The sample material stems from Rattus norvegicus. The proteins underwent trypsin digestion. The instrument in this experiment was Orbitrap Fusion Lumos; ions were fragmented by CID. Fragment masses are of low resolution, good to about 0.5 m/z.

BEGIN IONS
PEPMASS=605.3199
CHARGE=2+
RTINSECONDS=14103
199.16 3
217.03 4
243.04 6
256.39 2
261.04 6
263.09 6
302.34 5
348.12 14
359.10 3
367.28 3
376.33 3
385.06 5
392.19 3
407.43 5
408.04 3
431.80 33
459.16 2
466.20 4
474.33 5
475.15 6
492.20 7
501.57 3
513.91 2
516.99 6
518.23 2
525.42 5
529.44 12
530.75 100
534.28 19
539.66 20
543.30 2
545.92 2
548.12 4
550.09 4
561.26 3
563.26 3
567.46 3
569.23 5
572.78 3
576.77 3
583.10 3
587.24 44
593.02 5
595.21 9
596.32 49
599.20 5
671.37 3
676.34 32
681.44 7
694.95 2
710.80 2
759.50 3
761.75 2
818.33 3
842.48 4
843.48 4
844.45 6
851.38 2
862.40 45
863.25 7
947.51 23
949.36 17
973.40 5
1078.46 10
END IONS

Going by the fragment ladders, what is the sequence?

In neutral form, the 2+ precursor at m/z 605.3199 has a mass of 1208.625 Da.

From the C-terminus, the y series, with water plus one proton (19.018) as its origin:
y2 261.04: +242.02 = tentatively E + L/I, or N + Q, order unknown
y3 348.12: +87.08 = S
y4 534.28: +186.16 = W
y ion 851.38: +317.10 = tentatively M + W, order unknown
Gap from the last y ion to MH+: 358.25 = E with the terminal +229.16

Here is the b series, read from the N-terminus and starting from a proton (1.007):
b1 359.10: +358.09 = E with the terminal +229.16
b3 529.44: +170.34 = tentatively A + V, or G + L/I, order unknown
b4 676.34: +146.90 = F
b5 862.40: +186.06 = W
b6 949.36: +86.96 = S
b7 1078.46: +129.10 = E
End of the b ladder to MH+ - H2O: 113.16 = L/I

Partial sequence: (tmt)-E{170.34}FWSEL. L is written for L/I.

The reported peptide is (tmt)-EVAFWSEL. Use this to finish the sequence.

170.34 Da is VA, whose residues add up to 170.106.
Total: 1208.628 Da calculated, 1208.625 Da from the precursor.

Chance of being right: 99%
Assigned peaks:
y2-H2O 243.04
y2 261.04
y3 348.12
b1 359.10
b3 529.44
y4 534.28
precursor-H2O(2+) 596.32
b4 676.34
b5-H2O 844.45
y7 851.38
b5 862.40
b5 M+1 863.25
b6 949.36
b7 1078.46